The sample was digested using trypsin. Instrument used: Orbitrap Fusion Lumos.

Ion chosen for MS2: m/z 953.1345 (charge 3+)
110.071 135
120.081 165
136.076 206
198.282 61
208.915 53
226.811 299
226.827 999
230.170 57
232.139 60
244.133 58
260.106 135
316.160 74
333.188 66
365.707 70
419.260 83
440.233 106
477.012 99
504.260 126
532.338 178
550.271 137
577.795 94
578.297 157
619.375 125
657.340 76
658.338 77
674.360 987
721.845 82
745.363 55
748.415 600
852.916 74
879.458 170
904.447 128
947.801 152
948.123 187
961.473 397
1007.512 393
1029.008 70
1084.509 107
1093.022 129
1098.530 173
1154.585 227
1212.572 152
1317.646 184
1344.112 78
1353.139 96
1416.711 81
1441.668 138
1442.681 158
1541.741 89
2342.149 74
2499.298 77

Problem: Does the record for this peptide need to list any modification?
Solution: Yes, the peptide has a TMTpro tag on the N-terminus.

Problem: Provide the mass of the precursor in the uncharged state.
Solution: The expression (m/z − 1.00728) × 3 evaluates to 2856.382 Da.

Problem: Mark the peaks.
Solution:
  232.139 y2
  333.188 y3
  674.360 y6
  904.447 y8
  961.473 y9
  1098.530 y10
  1212.572 y11
  1441.668 y13
  419.260 b1
  532.338 b2
  619.375 b3
  748.415 b4
  879.458 b5
  1007.512 b6
  1154.585 b7
  1317.646 b8
  1416.711 b9
  316.160 y3-NH3
  657.340 y6-NH3
  260.106 int(MQ)
  110.071 imm. H
  120.081 imm. F
  136.076 imm. Y
  1442.681 y13 isotope

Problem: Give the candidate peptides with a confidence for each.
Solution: [TMTpro]-NLSEMQFYVTQNHGTEPPFTGR - 0.99